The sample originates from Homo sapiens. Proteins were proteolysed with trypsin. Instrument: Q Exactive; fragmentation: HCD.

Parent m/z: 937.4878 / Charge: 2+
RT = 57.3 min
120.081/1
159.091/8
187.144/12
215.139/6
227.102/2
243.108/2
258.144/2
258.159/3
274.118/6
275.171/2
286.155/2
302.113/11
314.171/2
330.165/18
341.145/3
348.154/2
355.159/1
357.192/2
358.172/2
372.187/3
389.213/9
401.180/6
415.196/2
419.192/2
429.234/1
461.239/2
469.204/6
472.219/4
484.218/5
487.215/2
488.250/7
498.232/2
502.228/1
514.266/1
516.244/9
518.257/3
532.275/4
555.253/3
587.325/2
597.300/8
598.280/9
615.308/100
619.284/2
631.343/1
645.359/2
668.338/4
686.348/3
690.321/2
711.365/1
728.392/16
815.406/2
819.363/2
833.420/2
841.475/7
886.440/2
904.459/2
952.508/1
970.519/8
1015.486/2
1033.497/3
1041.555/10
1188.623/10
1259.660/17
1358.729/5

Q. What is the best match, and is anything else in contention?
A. TIDWVAFAEIIPQ[Deamidated]NQK, probability 95%

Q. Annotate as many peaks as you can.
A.
y2 +QK 275.171
y3 +N 389.213
y4 +Q[Deamidated] 518.257
y6 +IP 728.392
y7 +I 841.475
y8 +E 970.519
y9 +A 1041.555
y10 +F 1188.623
y12 +VA 1358.729
b2 +TI 215.139
b3 +D 330.165
b4 +W 516.244
b5 +V 615.308
b6 +A 686.348
b7 +F 833.420
b8 +A 904.459
b9 +E 1033.497
b11 +II 1259.660
y2-NH3 258.144
y3-NH3 372.187
y5-NH3 598.280
y6-NH3 711.365
y8-H2O 952.508
b4-H2O 498.232
b5-H2O 597.300
b6-H2O 668.338
b7-H2O 815.406
b8-H2O 886.440
b9-H2O 1015.486
a2 187.144
a4 488.250
int(PQ[Deamidated]) 227.102
int(NQ) 243.108
int(WV-CO) 258.159
int(DW-CO) 274.118
int(WV) 286.155
int(DW) 302.113
int(AEI) 314.171
int(PQ[Deamidated]N) 341.145
int(FAE) 348.154
int(WVA) 357.192
int(DWV) 401.180
int(IDW) 415.196
int(AFAE) 419.192
int(FAEI) 461.239
int(PQ[Deamidated]NQ) 469.204
int(DWVA) 472.219
int(IDWV) 514.266
imm F 120.081
imm W 159.091

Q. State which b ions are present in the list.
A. b2, b3, b4, b5, b6, b7, b8, b9 and b11.